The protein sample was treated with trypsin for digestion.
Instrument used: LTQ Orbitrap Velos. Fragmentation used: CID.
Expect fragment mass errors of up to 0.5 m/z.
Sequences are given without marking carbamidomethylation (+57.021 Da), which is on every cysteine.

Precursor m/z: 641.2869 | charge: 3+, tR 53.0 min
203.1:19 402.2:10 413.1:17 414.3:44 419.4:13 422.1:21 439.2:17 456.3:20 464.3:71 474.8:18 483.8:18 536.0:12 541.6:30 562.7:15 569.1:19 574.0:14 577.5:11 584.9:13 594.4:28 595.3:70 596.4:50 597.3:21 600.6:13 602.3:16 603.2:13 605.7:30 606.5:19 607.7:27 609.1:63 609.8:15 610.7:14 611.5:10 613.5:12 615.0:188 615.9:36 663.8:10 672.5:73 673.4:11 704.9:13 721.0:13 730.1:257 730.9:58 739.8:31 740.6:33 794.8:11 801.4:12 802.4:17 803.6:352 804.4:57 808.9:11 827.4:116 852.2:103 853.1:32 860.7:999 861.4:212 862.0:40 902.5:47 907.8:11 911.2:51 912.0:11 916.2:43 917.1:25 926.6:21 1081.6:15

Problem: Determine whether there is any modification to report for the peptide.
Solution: No reportable modification.

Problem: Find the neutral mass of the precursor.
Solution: It comes to 1920.839 Da, via (m/z − 1.00728) × 3.

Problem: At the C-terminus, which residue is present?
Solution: K, lysine.

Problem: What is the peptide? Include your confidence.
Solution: TTNFDDFDENKPTYSK
Conf.: almost certain

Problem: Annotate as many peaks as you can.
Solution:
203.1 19 ?
402.2 10 ?
413.1 17 ?
414.3 44 ?
419.4 13 ?
422.1 21 ?
439.2 17 ?
456.3 20 ?
464.3 71 b4
474.8 18 ?
483.8 18 ?
536.0 12 ?
541.6 30 ?
562.7 15 ?
569.1 19 ?
574.0 14 ?
577.5 11 ?
584.9 13 ?
594.4 28 ?
595.3 70 y5
596.4 50 ?
597.3 21 ?
600.6 13 ?
602.3 16 ?
603.2 13 ?
605.7 30 ?
606.5 19 ?
607.7 27 y15 3+
609.1 63 ?
609.8 15 ?
610.7 14 ?
611.5 10 ?
613.5 12 ?
615.0 188 y10 2+
615.9 36 ?
663.8 10 ?
672.5 73 y11 2+
673.4 11 ?
704.9 13 ?
721.0 13 ?
730.1 257 y12 2+
730.9 58 ?
739.8 31 ?
740.6 33 ?
794.8 11 ?
801.4 12 ?
802.4 17 ?
803.6 352 y13 2+
804.4 57 ?
808.9 11 ?
827.4 116 ?
852.2 103 y14-NH3 2+
853.1 32 ?
860.7 999 y14 2+
861.4 212 ?
862.0 40 ?
902.5 47 ?
907.8 11 ?
911.2 51 y15 2+
912.0 11 ?
916.2 43 ?
917.1 25 ?
926.6 21 ?
1081.6 15 ?

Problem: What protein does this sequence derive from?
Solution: Surface lipoprotein (p65, Q5ZZN0, Mesomycoplasma hyopneumoniae), residues 359 to 374.

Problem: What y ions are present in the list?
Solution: y5, y10, y11, y12, y13, y14 and y15.